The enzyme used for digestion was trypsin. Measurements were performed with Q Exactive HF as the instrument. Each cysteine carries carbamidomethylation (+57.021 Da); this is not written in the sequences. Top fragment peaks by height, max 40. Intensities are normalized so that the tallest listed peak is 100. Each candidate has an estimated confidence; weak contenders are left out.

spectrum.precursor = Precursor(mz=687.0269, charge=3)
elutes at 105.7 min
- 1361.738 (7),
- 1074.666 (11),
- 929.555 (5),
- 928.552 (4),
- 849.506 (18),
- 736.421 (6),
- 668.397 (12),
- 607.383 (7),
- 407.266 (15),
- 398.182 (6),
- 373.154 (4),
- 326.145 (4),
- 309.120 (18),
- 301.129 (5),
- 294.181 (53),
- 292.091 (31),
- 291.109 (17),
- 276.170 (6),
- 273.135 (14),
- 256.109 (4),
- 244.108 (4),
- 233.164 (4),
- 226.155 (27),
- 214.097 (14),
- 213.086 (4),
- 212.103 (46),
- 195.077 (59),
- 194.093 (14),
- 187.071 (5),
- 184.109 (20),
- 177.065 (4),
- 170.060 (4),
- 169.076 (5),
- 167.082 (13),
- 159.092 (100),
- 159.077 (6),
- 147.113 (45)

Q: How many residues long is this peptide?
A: Residue count: 17.

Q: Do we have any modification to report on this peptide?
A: None to report.

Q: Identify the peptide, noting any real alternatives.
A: NPNWWGETPKLETVLFK (99%)

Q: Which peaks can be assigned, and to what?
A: 147.113 y1; 159.077 int. GE-CO; 159.092 Imm-W; 184.109 a2; 187.071 int. GE; 194.093 b2-H2O; 195.077 b2-NH3; 212.103 b2; 226.155 int. PK; 244.108 int. WG; 273.135 int. NW-CO; 276.170 y2-H2O; 294.181 y2; 301.129 int. NW; 309.120 b3-NH3; 326.145 b3; 373.154 int. WGE; 398.182 int. PNW; 407.266 y3; 607.383 y5; 668.397 int. PKLETV; 736.421 y6; 849.506 y7; 1074.666 y9

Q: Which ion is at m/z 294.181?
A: The peak at m/z 294.181 comes from y2, that is, the last 2 residues (FK), charge 1+.

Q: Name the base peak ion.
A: What appears at m/z 159.092 is Imm-W, namely the immonium ion of tryptophan.